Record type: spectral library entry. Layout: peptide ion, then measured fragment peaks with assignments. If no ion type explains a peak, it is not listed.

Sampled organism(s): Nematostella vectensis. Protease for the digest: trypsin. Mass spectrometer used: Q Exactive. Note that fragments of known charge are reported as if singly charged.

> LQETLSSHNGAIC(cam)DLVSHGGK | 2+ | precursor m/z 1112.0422
mz 242.150 intens 35 b2+;
mz 261.156 intens 36 y3+;
mz 371.192 intens 17 b3+;
mz 398.215 intens 65 y4+;
mz 485.246 intens 111 y5+;
mz 584.313 intens 30 y6+;
mz 697.402 intens 37 y7+;
mz 819.880 intens 11 y16++;
mz 972.459 intens 53 y9+;
mz 982.478 intens 11 y19-H2O++;
mz 1010.479 intens 39 b9+;
mz 1085.531 intens 27 y10+;
mz 1103.045 intens 43 precursor-H2O++;
mz 1138.547 intens 22 b11+;
mz 1139.568 intens 13 y11-NH3+;
mz 1213.602 intens 34 y12+;
mz 1251.633 intens 31 b12+;
mz 1327.646 intens 50 y13+;
mz 1464.705 intens 45 y14+;
mz 1526.682 intens 26 b14+;
mz 1551.734 intens 45 y15+;
mz 1638.767 intens 74 y16+;
mz 1738.822 intens 23 b16+;
mz 1751.836 intens 26 y17+;
mz 1852.888 intens 30 y18+;
mz 1981.932 intens 49 y19+;
mz 2223.077 intens 1000 precursor+
Assignment confidence: near certain, 99%

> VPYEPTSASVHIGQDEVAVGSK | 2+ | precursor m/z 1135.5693
mz 169.133 intens 28 a2+;
mz 197.128 intens 34 b2+;
mz 233.128 intens 34 PY-CO internal;
mz 261.124 intens 47 PY internal;
mz 291.166 intens 103 y3+;
mz 360.191 intens 35 b3+;
mz 390.166 intens 116 PYE internal;
mz 390.234 intens 56 y4+;
mz 489.235 intens 134 b4+;
mz 689.381 intens 33 y7+;
mz 882.947 intens 20 y18-NH3++;
mz 989.486 intens 142 y10+;
mz 1102.573 intens 79 y11+;
mz 1126.551 intens 21 precursor-H2O++;
mz 1168.560 intens 28 b11+;
mz 1239.634 intens 127 y12+;
mz 1281.642 intens 52 b12+;
mz 1425.734 intens 59 y14+;
mz 1496.755 intens 28 y15+;
mz 1710.796 intens 24 b16+;
mz 1781.900 intens 450 y18+;
mz 1880.898 intens 54 b18+;
mz 1892.934 intens 20 y19-H2O+;
mz 1910.929 intens 27 y19+;
mz 2074.012 intens 30 y20+;
mz 2171.057 intens 147 y21+;
mz 2270.133 intens 1000 precursor+
Assignment confidence: near certain, 99%

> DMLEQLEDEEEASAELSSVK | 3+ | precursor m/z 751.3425
mz 219.080 intens 354 a2+;
mz 247.075 intens 538 b2+;
mz 360.159 intens 304 b3+;
mz 374.171 intens 553 MLE internal;
mz 420.245 intens 408 y4+;
mz 533.329 intens 325 y5+;
mz 662.373 intens 523 y6+;
mz 730.343 intens 263 b6+;
mz 733.410 intens 422 y7+;
mz 820.440 intens 1000 y8+;
mz 891.478 intens 427 y9+;
mz 1020.518 intens 409 y10+
Assignment confidence: near certain, 99%